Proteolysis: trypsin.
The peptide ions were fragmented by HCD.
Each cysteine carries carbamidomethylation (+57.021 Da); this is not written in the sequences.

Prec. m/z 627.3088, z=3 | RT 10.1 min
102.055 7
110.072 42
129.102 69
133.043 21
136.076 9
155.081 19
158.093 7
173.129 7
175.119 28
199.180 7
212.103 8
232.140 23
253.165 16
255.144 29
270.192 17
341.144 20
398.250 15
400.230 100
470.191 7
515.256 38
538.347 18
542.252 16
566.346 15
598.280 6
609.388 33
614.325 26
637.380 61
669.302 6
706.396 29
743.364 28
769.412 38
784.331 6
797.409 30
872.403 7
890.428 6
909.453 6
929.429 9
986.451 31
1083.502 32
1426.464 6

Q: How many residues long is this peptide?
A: Number of residues: 18.

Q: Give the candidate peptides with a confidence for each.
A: IRQPAACPGGEEVDGAPR (prob. 99%)

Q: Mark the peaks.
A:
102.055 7 imm. E
110.072 42 none
129.102 69 none
133.043 21 imm. C(cam)
136.076 9 none
155.081 19 internal PG
158.093 7 y1-NH3
173.129 7 none
175.119 28 y1
199.180 7 none
212.103 8 internal PGG
232.140 23 none
253.165 16 b2-NH3
255.144 29 y2-NH3
270.192 17 b2
341.144 20 internal PGGE
398.250 15 b3
400.230 100 y4
470.191 7 internal PGGEE
515.256 38 y5
538.347 18 a5
542.252 16 y11 2+
566.346 15 b5
598.280 6 none
609.388 33 none
614.325 26 y6
637.380 61 b6
669.302 6 none
706.396 29 none
743.364 28 y7
769.412 38 a7
784.331 6 none
797.409 30 b7
872.403 7 y8
890.428 6 none
909.453 6 none
929.429 9 y9
986.451 31 y10
1083.502 32 y11
1426.464 6 none

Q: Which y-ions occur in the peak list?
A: y1, y4, y5, y6, y7, y8, y9, y10 and y11.

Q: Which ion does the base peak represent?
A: That's y4 at m/z 400.230, in other words the last 4 residues (GAPR), charge 1+.

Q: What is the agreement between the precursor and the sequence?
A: The computed m/z is 627.3075; the error is therefore +2.1 ppm.